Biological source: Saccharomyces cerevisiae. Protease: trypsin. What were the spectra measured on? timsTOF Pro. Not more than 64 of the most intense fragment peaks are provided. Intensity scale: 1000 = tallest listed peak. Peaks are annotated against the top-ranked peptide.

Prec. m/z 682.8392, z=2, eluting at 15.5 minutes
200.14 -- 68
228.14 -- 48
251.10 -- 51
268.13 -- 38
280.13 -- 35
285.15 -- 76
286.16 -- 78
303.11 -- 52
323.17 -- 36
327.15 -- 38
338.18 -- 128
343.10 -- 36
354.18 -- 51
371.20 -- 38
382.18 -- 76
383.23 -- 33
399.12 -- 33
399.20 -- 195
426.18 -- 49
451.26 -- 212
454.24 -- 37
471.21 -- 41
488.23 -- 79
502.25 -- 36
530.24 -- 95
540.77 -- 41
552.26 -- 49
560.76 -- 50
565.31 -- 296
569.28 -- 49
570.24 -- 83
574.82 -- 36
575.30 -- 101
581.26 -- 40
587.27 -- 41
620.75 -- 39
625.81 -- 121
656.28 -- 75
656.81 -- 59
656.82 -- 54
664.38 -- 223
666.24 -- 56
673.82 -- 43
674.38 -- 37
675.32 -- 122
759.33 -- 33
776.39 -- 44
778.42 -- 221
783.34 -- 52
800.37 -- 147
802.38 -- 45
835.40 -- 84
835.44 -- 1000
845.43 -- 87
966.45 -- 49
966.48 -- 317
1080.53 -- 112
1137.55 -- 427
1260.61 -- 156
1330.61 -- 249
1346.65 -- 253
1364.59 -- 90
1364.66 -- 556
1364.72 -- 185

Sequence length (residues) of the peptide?
Residue count: 12.

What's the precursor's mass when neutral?
Evaluating 2 × (m/z − 1.00728) gives 1363.664 Da.

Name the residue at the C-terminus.
The residue is arginine (R).

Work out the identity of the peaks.
200.14  a2
228.14  b2
268.13  b3-17
285.15  b3
338.18  y2
382.18  b4-17
399.20  b4
451.26  y3
530.24  b5
540.77  y9(2+)
560.76  y10-17(2+)
565.31  y4
569.28  y10(2+)
570.24  b6-17
587.27  b6
625.81  y11(2+)
664.38  y5
778.42  y6
783.34  b8-17
800.37  b8
835.44  y7
966.48  y8
1080.53  y9
1137.55  y10

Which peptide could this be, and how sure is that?
NLGNMGNVNLYR
Estimated confidence: 0.99

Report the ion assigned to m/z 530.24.
The ion b5 accounts for m/z 530.24: the first 5 residues (NLGNM), charge 1+.